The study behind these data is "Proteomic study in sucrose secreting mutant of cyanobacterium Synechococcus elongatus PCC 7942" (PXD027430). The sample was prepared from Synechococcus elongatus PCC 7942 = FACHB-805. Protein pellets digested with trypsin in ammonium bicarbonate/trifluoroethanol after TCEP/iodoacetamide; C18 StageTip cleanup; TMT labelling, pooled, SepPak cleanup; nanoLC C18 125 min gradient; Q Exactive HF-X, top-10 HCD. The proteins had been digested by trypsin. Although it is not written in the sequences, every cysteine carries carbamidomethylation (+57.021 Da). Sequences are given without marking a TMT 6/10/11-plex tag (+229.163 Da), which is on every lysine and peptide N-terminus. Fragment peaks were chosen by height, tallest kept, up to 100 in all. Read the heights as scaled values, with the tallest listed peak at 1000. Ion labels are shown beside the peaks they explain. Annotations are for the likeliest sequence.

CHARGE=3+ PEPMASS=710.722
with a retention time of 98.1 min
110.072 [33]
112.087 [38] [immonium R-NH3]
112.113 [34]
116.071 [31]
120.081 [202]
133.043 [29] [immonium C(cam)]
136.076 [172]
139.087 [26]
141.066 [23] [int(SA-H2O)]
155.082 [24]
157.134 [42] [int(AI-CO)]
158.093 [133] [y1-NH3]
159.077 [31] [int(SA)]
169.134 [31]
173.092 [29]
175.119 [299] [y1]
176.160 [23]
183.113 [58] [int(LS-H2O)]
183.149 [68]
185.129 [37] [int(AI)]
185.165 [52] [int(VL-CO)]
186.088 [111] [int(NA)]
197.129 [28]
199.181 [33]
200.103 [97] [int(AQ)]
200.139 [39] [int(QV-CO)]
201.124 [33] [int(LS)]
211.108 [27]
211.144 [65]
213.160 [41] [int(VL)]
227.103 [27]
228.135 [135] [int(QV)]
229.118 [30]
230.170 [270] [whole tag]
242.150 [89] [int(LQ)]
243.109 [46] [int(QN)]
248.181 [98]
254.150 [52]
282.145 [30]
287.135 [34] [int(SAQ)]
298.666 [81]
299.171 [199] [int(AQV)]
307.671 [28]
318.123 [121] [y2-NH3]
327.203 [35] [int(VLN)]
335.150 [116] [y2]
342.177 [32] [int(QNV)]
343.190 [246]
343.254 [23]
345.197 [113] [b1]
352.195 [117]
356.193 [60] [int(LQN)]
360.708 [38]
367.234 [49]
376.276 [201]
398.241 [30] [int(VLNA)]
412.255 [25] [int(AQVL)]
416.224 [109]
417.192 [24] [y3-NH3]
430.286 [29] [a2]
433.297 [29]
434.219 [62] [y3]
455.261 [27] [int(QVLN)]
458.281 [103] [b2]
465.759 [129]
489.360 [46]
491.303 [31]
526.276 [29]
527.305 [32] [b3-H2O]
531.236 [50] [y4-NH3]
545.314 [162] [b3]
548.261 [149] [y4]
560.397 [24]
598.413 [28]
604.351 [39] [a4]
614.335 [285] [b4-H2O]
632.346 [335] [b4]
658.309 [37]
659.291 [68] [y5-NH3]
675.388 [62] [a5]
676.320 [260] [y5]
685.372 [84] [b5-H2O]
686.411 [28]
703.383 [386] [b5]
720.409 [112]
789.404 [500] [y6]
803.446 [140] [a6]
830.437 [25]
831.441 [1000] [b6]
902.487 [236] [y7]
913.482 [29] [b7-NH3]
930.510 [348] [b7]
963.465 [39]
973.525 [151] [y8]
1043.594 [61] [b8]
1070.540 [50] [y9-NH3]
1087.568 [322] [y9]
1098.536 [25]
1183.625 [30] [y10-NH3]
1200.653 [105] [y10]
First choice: DLSSAQVLNAILQNVCR (firm)
Mods: only the fixed ones
Chemical formula: C87[13C]4H157N26[15N]O29S
Monoisotopic mass: 2129.1466 Da
Explained intensity: 75%
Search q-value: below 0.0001
Protein match: Glucose-6-phosphate 1-dehydrogenase (zwf, P29686)
Protein's organism: Synechococcus elongatus
Observed mass: 2129.144 Da